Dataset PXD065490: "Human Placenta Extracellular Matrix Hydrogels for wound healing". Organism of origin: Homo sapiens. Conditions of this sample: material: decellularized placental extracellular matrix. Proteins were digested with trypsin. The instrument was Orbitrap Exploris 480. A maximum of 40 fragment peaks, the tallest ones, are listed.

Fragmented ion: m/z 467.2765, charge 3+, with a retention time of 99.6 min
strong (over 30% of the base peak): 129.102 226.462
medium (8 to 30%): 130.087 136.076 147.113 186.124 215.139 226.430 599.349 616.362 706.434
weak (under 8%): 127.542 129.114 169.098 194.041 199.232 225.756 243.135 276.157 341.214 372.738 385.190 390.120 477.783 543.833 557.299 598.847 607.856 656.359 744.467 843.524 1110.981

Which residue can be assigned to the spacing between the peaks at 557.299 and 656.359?
The gap comes to 99.060. The residue that fits is valine (V), residue mass 99.068.

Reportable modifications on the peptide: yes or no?
No.

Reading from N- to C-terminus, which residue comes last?
Lysine [K].

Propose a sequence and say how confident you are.
GKELEVKNLLEK (firm, 99%)

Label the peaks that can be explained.
129.102 is y(1)-H2O | 130.087 is y(1)-NH3 | 147.113 is y(1) | 169.098 is b(2)-NH3 | 186.124 is b(2) | 276.157 is y(2) | 372.738 is y(6)^2+ | 477.783 is y(8)-H2O^2+ | 557.299 is b(5) | 598.847 is y(10)-H2O^2+ | 599.349 is y(5)-NH3 | 607.856 is y(10)^2+ | 616.362 is y(5) | 656.359 is b(6) | 744.467 is y(6) | 843.524 is y(7)

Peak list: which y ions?
y1, y2, y5, y6, y7 and y10.

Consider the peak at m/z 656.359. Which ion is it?
The ion b(6) accounts for m/z 656.359: the first 6 residues (GKELEV), charge 1+.